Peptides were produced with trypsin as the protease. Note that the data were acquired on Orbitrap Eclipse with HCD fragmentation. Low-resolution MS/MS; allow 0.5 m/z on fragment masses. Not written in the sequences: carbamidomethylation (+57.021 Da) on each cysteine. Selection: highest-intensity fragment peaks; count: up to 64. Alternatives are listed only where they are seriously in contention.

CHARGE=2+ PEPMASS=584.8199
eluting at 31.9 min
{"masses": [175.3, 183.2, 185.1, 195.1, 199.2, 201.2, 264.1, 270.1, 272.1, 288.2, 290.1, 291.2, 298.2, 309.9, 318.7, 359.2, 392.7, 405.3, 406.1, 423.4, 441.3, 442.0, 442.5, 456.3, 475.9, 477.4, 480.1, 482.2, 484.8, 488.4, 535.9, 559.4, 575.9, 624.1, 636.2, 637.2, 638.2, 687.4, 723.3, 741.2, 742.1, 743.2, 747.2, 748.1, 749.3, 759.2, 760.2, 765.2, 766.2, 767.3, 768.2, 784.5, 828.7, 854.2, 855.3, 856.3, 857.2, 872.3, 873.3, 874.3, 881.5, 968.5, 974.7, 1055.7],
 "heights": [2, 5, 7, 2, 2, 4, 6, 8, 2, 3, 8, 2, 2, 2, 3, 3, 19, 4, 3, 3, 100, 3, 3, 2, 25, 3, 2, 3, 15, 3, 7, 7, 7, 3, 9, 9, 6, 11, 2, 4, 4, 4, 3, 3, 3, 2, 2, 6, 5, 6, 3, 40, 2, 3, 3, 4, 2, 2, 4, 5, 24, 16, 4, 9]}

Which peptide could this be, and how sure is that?
LSSPPQAEAIR
Posterior probability: 99%
Lower-ranked matches: none found

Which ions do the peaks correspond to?
175.3	y1
183.2	b2-H2O
201.2	b2
270.1	b3-H2O
359.2	y3
392.7	y7^2
441.3	y8^2
475.9	y9-H2O^2
484.8	y9^2
488.4	y4
559.4	y5
575.9	prec-H2O^2
687.4	y6
784.5	y7
881.5	y8 or b9
968.5	y9
1055.7	y10

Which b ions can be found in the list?
b2.

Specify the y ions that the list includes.
y1, y3, y4, y5, y6, y7, y8, y9 and y10.

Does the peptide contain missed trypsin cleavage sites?
Count: 0.

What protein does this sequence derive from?
N-lysine methyltransferase SMYD2 (Smyd2, Q8R5A0), residues 282 to 292.